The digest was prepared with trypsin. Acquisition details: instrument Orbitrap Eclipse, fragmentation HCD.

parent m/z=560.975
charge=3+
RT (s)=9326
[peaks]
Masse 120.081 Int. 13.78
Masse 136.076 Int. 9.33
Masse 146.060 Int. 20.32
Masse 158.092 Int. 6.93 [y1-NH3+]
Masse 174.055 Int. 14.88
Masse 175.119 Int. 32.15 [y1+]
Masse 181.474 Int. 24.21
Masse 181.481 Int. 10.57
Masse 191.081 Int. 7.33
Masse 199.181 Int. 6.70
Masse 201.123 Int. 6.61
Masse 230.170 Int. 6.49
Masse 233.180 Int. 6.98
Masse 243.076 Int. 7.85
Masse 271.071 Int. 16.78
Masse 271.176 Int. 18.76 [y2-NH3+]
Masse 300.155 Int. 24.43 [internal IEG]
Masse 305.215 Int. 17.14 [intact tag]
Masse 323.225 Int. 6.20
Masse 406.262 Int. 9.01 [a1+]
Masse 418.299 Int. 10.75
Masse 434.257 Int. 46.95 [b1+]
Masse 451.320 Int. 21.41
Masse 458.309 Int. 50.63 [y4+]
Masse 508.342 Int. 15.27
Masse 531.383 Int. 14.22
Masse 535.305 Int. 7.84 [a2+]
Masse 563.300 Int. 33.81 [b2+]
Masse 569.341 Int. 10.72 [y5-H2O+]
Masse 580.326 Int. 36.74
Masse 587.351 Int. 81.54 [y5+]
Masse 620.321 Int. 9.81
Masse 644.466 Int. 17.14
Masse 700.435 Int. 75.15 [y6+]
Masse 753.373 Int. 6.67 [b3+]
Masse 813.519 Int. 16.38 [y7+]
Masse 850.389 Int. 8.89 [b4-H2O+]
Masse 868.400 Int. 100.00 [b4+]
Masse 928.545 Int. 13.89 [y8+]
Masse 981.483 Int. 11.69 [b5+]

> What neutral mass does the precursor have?
Multiplying (m/z − 1.00728) by 3 gives a neutral mass of 1679.903 Da.

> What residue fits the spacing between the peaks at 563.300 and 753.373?
gap=190.073; residue=tryptophan (W) with oxidation to kynurenine; residue mass=190.074

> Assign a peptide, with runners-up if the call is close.
1. [TMTpro]-EEW[Trp->Kynurenin]DIIEGLIR: 0.90

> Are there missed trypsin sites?
There are none.

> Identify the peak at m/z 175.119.
The ion at m/z 175.119 is y1+, corresponding to the last residue (R), charge 1+.